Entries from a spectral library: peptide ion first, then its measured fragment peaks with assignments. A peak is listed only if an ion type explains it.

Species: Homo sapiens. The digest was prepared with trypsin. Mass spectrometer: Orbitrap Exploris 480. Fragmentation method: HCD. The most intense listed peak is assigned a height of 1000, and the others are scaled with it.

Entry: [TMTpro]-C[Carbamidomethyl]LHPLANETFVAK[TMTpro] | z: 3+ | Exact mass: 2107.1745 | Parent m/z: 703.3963
M/Z & relative abundance & assignment \\
110.071 & 701 & imm H \\
120.081 & 196 & imm F \\
183.149 & 279 & internal PL-CO \\
211.144 & 147 & internal PL \\
282.181 & 126 & internal PLA \\
305.214 & 257 & whole tag \\
358.197 & 843 & b3++ \\
406.723 & 164 & b4++ \\
451.319 & 748 & y1+ \\
463.265 & 318 & b5++ \\
465.244 & 335 & b1+ \\
498.784 & 290 & b6++ \\
522.356 & 813 & y2+ \\
525.266 & 118 & internal PLANE \\
550.334 & 141 & a2+ \\
555.805 & 297 & b7++ \\
578.328 & 584 & b2+ \\
620.327 & 296 & b8++ \\
621.424 & 483 & y3+ \\
661.845 & 350 & b9-H2O++ \\
670.851 & 127 & b9++ \\
687.392 & 433 & a3+ \\
715.387 & 1000 & b3+ \\
768.492 & 382 & y4+ \\
869.539 & 244 & y5+ \\
1112.627 & 114 & y7+ \\
1183.665 & 124 & y8+ \\
Confidence in the match: 99%

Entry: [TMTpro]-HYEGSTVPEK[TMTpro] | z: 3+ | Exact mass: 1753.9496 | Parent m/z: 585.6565
M/Z & relative abundance & assignment \\
110.071 & 796 & imm H \\
136.076 & 287 & imm Y \\
303.172 & 225 & b2++ \\
305.214 & 352 & whole tag \\
358.687 & 117 & b3-H2O++ \\
367.693 & 96 & b3++ \\
396.203 & 94 & b4++ \\
439.719 & 125 & b5++ \\
451.319 & 660 & y1+ \\
481.237 & 346 & b6-H2O++ \\
580.360 & 139 & y2+ \\
677.414 & 1000 & y3+ \\
Confidence in the match: 99%

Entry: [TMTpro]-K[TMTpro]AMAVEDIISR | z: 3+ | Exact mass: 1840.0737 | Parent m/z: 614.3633
M/Z & relative abundance & assignment \\
175.119 & 597 & y1+ \\
245.124 & 146 & y2-NH3+ \\
262.150 & 147 & y2+ \\
305.214 & 265 & whole tag \\
488.318 & 1000 & y4+ \\
505.818 & 178 & b4++ \\
555.352 & 134 & b5++ \\
603.345 & 209 & y5+ \\
677.387 & 814 & b7++ \\
831.457 & 164 & y7+ \\
902.492 & 205 & y8+ \\
1033.532 & 147 & y9+ \\
1104.570 & 429 & y10+ \\
Confidence in the match: 99%

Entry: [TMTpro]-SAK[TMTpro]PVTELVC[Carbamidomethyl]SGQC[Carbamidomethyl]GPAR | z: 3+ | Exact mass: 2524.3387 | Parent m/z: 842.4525
M/Z & relative abundance & assignment \\
175.119 & 275 & y1+ \\
305.214 & 180 & whole tag \\
392.246 & 174 & b1+ \\
400.231 & 132 & y4+ \\
448.296 & 373 & b3++ \\
463.283 & 120 & b2+ \\
546.357 & 203 & b5++ \\
661.401 & 586 & b7++ \\
717.943 & 396 & b8++ \\
745.339 & 171 & y7+ \\
767.476 & 305 & b9++ \\
832.372 & 294 & y8+ \\
836.448 & 100 & parent-H2O+++ \\
992.402 & 652 & y9+ \\
1032.037 & 151 & y16++ \\
1067.557 & 121 & y17++ \\
1091.470 & 386 & y10+ \\
1204.552 & 339 & y11+ \\
1333.600 & 194 & y12+ \\
1434.644 & 448 & y13+ \\
1630.765 & 1000 & y15+ \\
Confidence in the match: 99%

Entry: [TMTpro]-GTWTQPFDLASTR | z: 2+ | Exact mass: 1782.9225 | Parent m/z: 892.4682
M/Z & relative abundance & assignment \\
120.081 & 441 & imm F \\
159.091 & 135 & imm W \\
175.119 & 600 & y1+ \\
305.214 & 544 & whole tag \\
360.154 & 138 & internal PFD \\
362.235 & 200 & b1+ \\
463.282 & 245 & b2+ \\
547.318 & 1000 & y5+ \\
649.361 & 156 & b3+ \\
750.410 & 217 & b4+ \\
878.462 & 292 & b5+ \\
906.463 & 302 & y8+ \\
1135.571 & 172 & y10+ \\
Confidence in the match: 99%